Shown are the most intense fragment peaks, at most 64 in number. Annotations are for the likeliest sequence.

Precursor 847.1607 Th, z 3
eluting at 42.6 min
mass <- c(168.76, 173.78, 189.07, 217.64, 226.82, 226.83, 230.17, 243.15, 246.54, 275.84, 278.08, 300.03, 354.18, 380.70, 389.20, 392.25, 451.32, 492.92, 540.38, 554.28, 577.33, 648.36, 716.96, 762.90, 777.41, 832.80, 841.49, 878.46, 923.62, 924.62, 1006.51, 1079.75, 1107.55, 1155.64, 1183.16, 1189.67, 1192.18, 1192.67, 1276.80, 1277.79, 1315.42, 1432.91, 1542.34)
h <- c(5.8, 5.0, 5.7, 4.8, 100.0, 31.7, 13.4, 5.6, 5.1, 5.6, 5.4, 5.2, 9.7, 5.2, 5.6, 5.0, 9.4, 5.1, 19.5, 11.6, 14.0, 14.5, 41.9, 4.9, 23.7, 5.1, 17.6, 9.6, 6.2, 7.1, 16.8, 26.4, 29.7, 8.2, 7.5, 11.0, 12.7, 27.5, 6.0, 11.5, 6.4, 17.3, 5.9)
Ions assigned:
| m/z | ion |
|---|---|
| 354.18 | int PQQ |
| 392.25 | b1 |
| 451.32 | y1 |
| 540.38 | y4++ |
| 577.33 | b3 |
| 648.36 | b4 |
| 716.96 | y7++ |
| 777.41 | b5 |
| 841.49 | precursor-NH3+++ |
| 878.46 | b6 |
| 1006.51 | b7 |
| 1079.75 | y4 |
| 1107.55 | b8 |
| 1432.91 | y7 |
Candidate: [TMTpro]-SANAETQTPQQPVK[TMTpro]K[TMTpro]
Reliability: 0.99
Modified residues: a TMTpro tag on the N-terminus, a TMTpro tag on K14 and a TMTpro tag on K15
Chemical formula: C92[13C]21H190N24[15N]6O34
Intensity explained: 43%
Bonds covered: 9 of 14
Order not fixed by the main ion series: A2-N3, P9-Q11, P12-K14

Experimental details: Proteolysis was carried out with trypsin. Analysis was carried out on Orbitrap Fusion Lumos.